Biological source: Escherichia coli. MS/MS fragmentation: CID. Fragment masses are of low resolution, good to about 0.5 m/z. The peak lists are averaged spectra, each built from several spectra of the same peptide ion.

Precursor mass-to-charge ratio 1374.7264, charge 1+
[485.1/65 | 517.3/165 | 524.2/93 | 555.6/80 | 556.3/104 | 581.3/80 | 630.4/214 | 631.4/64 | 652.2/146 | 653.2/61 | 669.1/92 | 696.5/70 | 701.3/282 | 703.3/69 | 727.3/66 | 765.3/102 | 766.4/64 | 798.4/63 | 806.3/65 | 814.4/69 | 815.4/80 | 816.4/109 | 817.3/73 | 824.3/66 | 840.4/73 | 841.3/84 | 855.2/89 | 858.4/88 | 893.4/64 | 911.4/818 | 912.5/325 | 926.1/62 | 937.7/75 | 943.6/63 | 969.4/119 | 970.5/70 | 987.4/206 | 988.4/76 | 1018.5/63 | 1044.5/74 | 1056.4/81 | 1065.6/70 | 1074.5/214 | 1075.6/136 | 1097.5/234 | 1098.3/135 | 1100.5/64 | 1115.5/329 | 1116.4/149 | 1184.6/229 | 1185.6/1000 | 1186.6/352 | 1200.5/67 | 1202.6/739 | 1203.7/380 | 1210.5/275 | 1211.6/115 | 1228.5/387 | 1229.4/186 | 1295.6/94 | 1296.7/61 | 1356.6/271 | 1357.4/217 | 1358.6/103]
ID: GDQYPIALEGALK [0.99]
Calculated mass: 1373.7191 Da
Source protein: Glutamine--fructose-6-phosphate aminotransferase [isomerizing] (glmS, P17169)
Organism: Escherichia coli
Residues whose order the peaks leave open: G1-D2, G10-A11
Annotated peaks:
- y5+, 517.3
- y6+, 630.4
- y6+ M+1, 631.4
- y7+, 701.3
- b7-H2O+, 727.3
- y8+, 814.4
- b8-H2O+, 840.4
- b8+, 858.4
- y9+, 911.4
- y9+ M+1, 912.5
- b9-H2O+, 969.4
- b9-H2O+ M+1, 970.5
- b9+, 987.4
- b9+ M+1, 988.4
- y10+, 1074.5
- y10+ M+1, 1075.6
- b11-H2O+, 1097.5
- b11-H2O+ M+1, 1098.3
- b11+, 1115.5
- b11+ M+1, 1116.4
- y11-H2O+, 1184.6
- y11-NH3+, 1185.6
- y11-NH3+ M+1, 1186.6
- y11+, 1202.6
- y11+ M+1, 1203.7
- b12-H2O+, 1210.5
- b12-H2O+ M+1, 1211.6
- b12+, 1228.5
- b12+ M+1, 1229.4
- precursor-H2O+, 1356.6